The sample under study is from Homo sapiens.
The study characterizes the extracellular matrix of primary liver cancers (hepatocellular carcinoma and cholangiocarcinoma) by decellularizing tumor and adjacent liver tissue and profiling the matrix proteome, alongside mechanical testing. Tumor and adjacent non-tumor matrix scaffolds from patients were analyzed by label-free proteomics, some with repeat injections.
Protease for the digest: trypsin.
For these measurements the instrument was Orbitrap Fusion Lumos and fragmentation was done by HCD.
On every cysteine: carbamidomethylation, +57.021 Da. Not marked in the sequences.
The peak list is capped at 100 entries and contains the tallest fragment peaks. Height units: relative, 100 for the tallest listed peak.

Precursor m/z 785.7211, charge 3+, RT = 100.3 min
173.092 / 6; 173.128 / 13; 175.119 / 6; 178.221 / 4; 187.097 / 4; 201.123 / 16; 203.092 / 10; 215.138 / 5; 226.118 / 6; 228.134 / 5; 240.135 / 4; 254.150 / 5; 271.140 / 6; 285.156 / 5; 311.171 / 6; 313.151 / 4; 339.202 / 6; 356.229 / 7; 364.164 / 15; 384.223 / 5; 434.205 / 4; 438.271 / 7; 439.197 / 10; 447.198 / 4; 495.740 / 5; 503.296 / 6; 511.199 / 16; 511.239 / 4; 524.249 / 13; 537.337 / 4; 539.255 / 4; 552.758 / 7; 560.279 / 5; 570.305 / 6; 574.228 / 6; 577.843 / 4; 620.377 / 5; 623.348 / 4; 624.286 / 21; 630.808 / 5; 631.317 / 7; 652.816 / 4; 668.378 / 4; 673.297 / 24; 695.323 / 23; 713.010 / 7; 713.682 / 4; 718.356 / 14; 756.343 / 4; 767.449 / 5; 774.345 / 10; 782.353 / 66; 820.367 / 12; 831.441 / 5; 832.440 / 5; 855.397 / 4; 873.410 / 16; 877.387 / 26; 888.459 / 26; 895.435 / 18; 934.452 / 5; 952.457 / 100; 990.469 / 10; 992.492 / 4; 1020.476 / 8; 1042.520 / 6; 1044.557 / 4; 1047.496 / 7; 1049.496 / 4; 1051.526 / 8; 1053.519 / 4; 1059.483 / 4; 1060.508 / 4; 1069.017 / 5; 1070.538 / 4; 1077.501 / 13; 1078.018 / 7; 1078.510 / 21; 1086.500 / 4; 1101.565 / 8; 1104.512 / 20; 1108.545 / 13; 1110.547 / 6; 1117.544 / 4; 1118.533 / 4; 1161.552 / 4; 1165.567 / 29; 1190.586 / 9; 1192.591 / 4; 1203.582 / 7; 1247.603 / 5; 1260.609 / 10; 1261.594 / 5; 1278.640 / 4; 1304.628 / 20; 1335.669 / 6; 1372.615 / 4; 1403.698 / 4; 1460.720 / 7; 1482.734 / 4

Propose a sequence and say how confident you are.
VTPGSTCAVFGLGGVGLSAIM[Oxidation]GCK, probability 99%

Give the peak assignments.
y9: 952.457
y7: 782.353
y12: 1165.567
y9-64: 888.459
y6: 695.323
y5: 624.286
b14: 1304.628
y8: 895.435
b9: 873.410
y4: 511.199
b2: 201.123
y3: 364.164
y7-64: 718.356
y11: 1108.545
a2: 173.128
b11: 1077.501
b8: 774.345
b12: 1190.586
y12-64: 1101.565
b10: 1020.476
y10: 1051.526
y13-17^2+: 631.317
b16: 1460.720
y22^2+: 1078.018
GGVG internal: 271.140
y14: 1335.669
PGSTCA internal: 574.228
b13: 1247.603
GLG internal: 228.134
GLGG internal: 285.156
y9-18: 934.452
y8-64: 831.441
y22-18^2+: 1069.017
b9-18: 855.397
b15: 1403.698
y15: 1482.734
b11-18: 1059.483
y4-64: 447.198
y13: 1278.640